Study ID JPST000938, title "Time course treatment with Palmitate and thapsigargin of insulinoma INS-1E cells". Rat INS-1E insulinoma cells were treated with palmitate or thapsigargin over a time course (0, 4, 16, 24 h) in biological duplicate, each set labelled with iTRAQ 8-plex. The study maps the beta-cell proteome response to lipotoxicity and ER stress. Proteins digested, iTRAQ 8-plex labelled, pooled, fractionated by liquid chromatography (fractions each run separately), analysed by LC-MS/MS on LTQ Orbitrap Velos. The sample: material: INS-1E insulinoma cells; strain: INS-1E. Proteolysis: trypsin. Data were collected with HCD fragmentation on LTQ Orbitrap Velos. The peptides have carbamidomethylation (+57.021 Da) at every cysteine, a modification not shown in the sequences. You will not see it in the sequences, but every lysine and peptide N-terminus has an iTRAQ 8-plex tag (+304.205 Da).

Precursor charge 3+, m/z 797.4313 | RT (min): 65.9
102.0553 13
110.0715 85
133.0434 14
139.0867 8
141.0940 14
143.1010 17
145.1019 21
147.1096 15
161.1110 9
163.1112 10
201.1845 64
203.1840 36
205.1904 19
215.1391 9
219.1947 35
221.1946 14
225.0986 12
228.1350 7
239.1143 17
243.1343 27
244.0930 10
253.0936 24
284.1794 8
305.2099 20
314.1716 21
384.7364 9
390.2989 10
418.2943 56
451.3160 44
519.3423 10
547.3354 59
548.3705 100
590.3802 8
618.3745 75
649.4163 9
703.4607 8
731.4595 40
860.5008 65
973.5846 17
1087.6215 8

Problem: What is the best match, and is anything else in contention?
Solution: LEALELNECIDHTPK (0.99)

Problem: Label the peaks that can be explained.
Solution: 102.06 E immonium | 110.07 H immonium | 133.04 C(cam) immonium | 215.14 int. LE-CO | 225.10 int. DH-CO | 228.14 int. LN | 239.11 int. HT | 243.13 int. LE | 244.09 int. NE | 253.09 int. DH | 305.21 whole tag | 314.17 int. EAL | 384.74 y4-H2O²⁺ | 390.30 a1 | 418.29 b1 | 451.32 y1 | 519.34 a2 | 547.34 b2 | 548.37 y2 | 590.38 a3 | 618.37 b3 | 649.42 y3 | 703.46 a4 | 731.46 b4 | 860.50 b5 | 973.58 b6 | 1087.62 b7

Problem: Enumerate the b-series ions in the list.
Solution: b1, b2, b3, b4, b5, b6 and b7.

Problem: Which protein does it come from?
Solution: Glutathione S-transferase omega-1 (Gsto1, Q9Z339, Rattus norvegicus), residues 184 to 198.